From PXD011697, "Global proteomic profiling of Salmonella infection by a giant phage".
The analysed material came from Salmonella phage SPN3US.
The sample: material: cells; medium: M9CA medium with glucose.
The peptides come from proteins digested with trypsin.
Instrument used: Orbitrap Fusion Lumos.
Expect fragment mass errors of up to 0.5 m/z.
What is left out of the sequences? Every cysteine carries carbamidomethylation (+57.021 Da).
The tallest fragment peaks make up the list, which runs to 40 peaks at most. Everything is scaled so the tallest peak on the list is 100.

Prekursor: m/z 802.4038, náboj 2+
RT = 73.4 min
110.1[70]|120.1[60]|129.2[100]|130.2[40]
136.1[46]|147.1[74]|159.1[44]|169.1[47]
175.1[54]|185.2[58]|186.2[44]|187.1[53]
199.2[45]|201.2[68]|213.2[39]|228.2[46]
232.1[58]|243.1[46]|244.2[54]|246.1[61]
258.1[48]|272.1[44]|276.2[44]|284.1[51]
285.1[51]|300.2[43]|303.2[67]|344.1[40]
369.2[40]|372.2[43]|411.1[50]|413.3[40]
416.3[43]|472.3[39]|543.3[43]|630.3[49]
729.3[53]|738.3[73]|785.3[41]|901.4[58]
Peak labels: y1 175.1, y2 232.1, y5 543.3, y6 630.3, y7 729.3, y9 901.4, b2 303.2, b3 416.3
Putative IDs:
#1 [Acetyl]-MELSSLTAVSPVDGR (prob. 0.99)
Mods: acetylation on the N-terminus | Calculated mass: 1602.7923 Da | Precursor error: +0.5 ppm | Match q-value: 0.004 | Residues the ladder does not order: M1-E2, S4-L6, T7-A8, P11-D13